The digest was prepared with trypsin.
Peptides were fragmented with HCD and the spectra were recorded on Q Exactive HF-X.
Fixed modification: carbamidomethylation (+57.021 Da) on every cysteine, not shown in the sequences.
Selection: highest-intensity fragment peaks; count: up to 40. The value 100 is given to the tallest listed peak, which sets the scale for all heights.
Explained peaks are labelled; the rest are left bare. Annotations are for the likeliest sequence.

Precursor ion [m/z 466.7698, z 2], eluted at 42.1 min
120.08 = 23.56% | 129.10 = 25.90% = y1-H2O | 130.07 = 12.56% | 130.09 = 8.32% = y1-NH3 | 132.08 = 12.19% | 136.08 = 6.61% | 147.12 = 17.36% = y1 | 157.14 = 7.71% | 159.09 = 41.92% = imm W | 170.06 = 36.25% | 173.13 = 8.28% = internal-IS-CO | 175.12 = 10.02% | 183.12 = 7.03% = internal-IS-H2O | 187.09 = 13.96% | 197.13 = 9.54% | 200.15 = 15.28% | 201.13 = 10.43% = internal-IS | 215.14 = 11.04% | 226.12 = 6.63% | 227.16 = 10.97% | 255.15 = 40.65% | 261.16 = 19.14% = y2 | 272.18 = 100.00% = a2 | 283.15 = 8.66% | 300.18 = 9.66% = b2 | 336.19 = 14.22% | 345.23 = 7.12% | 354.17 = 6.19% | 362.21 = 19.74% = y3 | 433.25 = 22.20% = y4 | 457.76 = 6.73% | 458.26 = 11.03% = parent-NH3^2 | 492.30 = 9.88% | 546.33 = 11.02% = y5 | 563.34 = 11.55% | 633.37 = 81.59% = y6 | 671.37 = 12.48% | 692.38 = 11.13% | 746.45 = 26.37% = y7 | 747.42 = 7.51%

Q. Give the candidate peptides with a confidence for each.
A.
* WISIATNK (prob. 99%)

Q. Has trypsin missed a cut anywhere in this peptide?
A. No, none.

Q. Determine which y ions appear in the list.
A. y1, y2, y3, y4, y5, y6 and y7.